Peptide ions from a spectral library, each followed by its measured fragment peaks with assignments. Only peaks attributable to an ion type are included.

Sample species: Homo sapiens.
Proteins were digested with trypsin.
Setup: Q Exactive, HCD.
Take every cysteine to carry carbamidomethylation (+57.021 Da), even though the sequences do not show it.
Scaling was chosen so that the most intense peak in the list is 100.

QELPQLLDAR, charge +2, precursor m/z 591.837
    84.045 -> 13 (E-H2O immonium)
    86.097 -> 100 (L/I immonium)
    101.072 -> 11 (a1+)
    102.056 -> 12 (E immonium)
    175.121 -> 18 (y1+)
    226.121 -> 11 (int PQ)
    230.116 -> 9 (a2+)
    240.096 -> 12 (b2-H2O+)
    246.158 -> 23 (y2+)
    258.109 -> 17 (b2+)
    353.186 -> 11 (b3-H2O+)
    371.199 -> 8 (b3+)
    406.744 -> 14 (y7++)
    582.834 -> 13 (precursor-H2O++)
    583.313 -> 8 (precursor-NH3++)
    587.353 -> 8 (y5+)
    812.473 -> 43 (y7+)
    925.569 -> 9 (y8+)
P(correct): 99%

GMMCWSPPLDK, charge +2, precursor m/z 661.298
    104.054 -> 51 (M immonium)
    129.104 -> 27 (y1-H2O+)
    130.088 -> 13 (y1-NH3+)
    133.044 -> 11 (C(cam) immonium)
    147.115 -> 30 (y1+)
    159.094 -> 35 (W immonium)
    161.075 -> 20 (a2+)
    189.070 -> 24 (b2+)
    244.135 -> 11 (y2-H2O+)
    246.128 -> 16 (int WS-CO)
    262.142 -> 20 (y2+)
    274.122 -> 14 (int WS)
    292.082 -> 16 (int MC)
    320.115 -> 11 (b3+)
    423.230 -> 14 (int PPLD)
    472.286 -> 17 (y4+)
    551.333 -> 9 (y5-H2O+)
    569.336 -> 100 (y5+)
    656.371 -> 50 (y6+)
    842.448 -> 34 (y7+)
    1002.486 -> 19 (y8+)
    1133.546 -> 9 (y9+)
P(correct): 99%

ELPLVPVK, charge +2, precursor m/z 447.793
    70.066 -> 74 (P immonium)
    72.082 -> 29 (V immonium)
    84.045 -> 9 (E-H2O immonium)
    84.082 -> 14 (K-NH3 immonium)
    86.097 -> 100 (L/I immonium)
    102.056 -> 11 (a1+)
    129.103 -> 22 (y1-H2O+)
    130.089 -> 14 (y1-NH3+)
    147.115 -> 40 (y1+)
    215.141 -> 44 (a2+)
    326.726 -> 57 (y6++)
    343.239 -> 37 (y3+)
    442.306 -> 13 (y4+)
    652.450 -> 18 (y6+)
P(correct): 95%

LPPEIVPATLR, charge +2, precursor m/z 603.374
    86.097 -> 29 (L/I immonium)
    183.151 -> 39 (a2+)
    211.147 -> 25 (b2+)
    340.192 -> 9 (int PEI)
    498.302 -> 18 (y9++)
    546.831 -> 92 (y10++)
    557.344 -> 22 (y5+)
    656.410 -> 10 (y6+)
    769.507 -> 12 (y7+)
    995.600 -> 100 (y9+)
P(correct): 99%

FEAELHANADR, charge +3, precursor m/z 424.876
    102.056 -> 15 (E immonium)
    110.073 -> 37 (H immonium)
    120.082 -> 100 (F immonium)
    173.094 -> 6 (int EA-CO)
    175.121 -> 18 (y1+)
    201.089 -> 10 (int EA)
    249.126 -> 24 (a2+)
    251.155 -> 5 (int LH)
    277.123 -> 5 (b2+)
    342.169 -> 24 (y6++)
    398.712 -> 9 (y7++)
    451.238 -> 4 (int AELH)
    454.229 -> 4 (y8-H2O++)
    475.232 -> 9 (y4+)
    498.754 -> 12 (y9++)
    546.269 -> 28 (y5+)
    554.270 -> 8 (y10-H2O++)
    563.272 -> 7 (y10++)
    683.330 -> 19 (y6+)
    796.414 -> 6 (y7+)
P(correct): 99%

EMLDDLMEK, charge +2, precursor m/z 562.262
    84.045 -> 8 (E-H2O immonium)
    84.082 -> 13 (K-NH3 immonium)
    86.097 -> 100 (L/I immonium)
    102.056 -> 11 (a1+)
    104.054 -> 7 (M immonium)
    129.103 -> 21 (y1-H2O+)
    130.087 -> 9 (y1-NH3+)
    147.115 -> 17 (y1+)
    233.098 -> 20 (a2+)
    243.082 -> 4 (b2-H2O+)
    258.150 -> 7 (y2-H2O+)
    261.092 -> 8 (b2+)
    276.158 -> 10 (y2+)
    344.147 -> 12 (int LDD)
    407.202 -> 11 (y3+)
    520.290 -> 8 (y4+)
    586.234 -> 4 (b5-H2O+)
    635.320 -> 13 (y5+)
    750.344 -> 28 (y6+)
    863.427 -> 20 (y7+)
P(correct): 99%